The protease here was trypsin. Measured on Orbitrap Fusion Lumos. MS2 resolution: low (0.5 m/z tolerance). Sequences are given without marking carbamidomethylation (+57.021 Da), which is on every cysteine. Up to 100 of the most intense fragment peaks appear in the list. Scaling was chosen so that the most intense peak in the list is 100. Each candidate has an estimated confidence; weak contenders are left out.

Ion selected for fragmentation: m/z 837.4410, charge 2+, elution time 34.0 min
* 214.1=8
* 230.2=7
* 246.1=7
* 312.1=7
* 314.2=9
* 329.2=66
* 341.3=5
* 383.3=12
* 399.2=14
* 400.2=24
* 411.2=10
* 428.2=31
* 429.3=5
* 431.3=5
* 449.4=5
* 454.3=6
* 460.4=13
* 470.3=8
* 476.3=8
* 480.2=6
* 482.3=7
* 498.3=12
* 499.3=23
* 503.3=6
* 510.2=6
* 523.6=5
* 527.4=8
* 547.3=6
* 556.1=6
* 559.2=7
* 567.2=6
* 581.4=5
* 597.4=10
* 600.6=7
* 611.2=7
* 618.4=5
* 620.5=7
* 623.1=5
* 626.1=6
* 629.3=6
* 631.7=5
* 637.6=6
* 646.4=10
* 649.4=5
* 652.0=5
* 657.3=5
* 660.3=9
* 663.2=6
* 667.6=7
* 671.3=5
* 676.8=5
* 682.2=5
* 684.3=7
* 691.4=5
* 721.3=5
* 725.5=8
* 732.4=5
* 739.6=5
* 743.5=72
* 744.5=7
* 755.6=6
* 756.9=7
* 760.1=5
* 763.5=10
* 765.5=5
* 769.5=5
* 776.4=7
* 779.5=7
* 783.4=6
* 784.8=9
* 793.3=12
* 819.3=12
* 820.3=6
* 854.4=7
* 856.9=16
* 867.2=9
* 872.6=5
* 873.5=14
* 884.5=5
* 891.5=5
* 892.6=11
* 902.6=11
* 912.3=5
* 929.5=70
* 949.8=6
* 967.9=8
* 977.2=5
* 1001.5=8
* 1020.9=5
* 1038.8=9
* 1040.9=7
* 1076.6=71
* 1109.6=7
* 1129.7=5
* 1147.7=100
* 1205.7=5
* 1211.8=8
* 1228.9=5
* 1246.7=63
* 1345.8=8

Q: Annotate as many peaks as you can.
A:
m/z 460.4: y4
m/z 646.4: y6 +SV
m/z 743.5: y7 +P
m/z 872.6: y8 +E
m/z 929.5: y9 +G
m/z 1076.6: y10 +F
m/z 1147.7: y11 +A
m/z 1246.7: y12 +V
m/z 1345.8: y13 +V
m/z 214.1: b2 +VN
m/z 329.2: b3 +D
m/z 428.2: b4 +V
m/z 527.4: b5 +V
m/z 725.5: y7-H2O
m/z 854.4: y8-H2O
m/z 1129.7: y11-H2O
m/z 312.1: b3-NH3
m/z 411.2: b4-NH3
m/z 510.2: b5-NH3
m/z 581.4: b6-NH3
m/z 400.2: a4
m/z 499.3: a5
m/z 429.3: b4 isotope
m/z 744.5: y7 isotope

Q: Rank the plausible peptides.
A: VNDVVAFGEPSVDVVK (secure, 99%)

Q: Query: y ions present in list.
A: y4, y6, y7, y8, y9, y10, y11, y12 and y13.

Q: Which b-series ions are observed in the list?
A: b2, b3, b4 and b5.

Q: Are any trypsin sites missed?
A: No missed sites.

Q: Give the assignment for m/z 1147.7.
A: The peak at m/z 1147.7 belongs to y11, i.e. the last 11 residues (AFGEPSVDVVK), charge 1+.